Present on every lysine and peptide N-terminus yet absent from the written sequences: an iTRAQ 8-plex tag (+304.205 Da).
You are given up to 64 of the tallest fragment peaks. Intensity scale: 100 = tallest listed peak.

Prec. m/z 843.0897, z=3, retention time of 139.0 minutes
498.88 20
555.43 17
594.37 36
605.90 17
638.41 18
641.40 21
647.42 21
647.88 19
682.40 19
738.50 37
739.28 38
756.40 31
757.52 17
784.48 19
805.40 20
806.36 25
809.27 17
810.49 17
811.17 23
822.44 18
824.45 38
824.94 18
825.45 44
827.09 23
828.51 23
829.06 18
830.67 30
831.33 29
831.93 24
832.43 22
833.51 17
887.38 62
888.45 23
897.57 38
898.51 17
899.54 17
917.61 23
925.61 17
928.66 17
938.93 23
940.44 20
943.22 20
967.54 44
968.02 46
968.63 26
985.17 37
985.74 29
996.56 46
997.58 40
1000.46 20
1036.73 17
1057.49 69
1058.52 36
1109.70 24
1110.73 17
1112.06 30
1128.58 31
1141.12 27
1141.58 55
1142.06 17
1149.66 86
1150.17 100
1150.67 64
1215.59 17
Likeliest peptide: QFGFIVLTTSAGIMDHEEAR selected as M+1 [90%]
Formula: C105[13C]7H176N29[15N]O34S
Theoretical neutral mass: 2525.2891 Da
Residues the ladder does not order: Q1-F4, H16-E18, A19-R20
Matched peaks: 1057.49 [y9], 887.38 [y7], 996.56 [b6], 897.57 [b5], 1058.52 [y9 iso1], 1128.58 [y10], 756.40 [y6], 1141.12 [b18^2], 1109.70 [b7], 888.45 [y7 iso1], 641.40 [y5], 1000.46 [y8], 784.48 [b4], 757.52 [y6 iso1], 898.51 [b5 iso1], 1215.59 [y11], 1110.73 [b7 iso1]

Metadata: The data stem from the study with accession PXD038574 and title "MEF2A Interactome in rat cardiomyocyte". Sample species: Rattus norvegicus. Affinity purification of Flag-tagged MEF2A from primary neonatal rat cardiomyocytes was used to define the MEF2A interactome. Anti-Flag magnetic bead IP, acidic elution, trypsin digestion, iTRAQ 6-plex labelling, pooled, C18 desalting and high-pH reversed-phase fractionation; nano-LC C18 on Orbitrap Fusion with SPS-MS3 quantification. The sample: strain: Sprague Dawley; material: primary neonatal cardiomyocytes; treatment: anti-Flag immunoprecipitation; medium: DMEM/F12 with 10% fetal bovine serum; mixed conditions: 3 Flag-MEF2A transfected and 3 non-transfected control IPs. Digest: trypsin. The peptide ions were fragmented by CID; the mass spectrometer was Orbitrap Fusion. Low-resolution MS/MS; allow 0.5 m/z on fragment masses.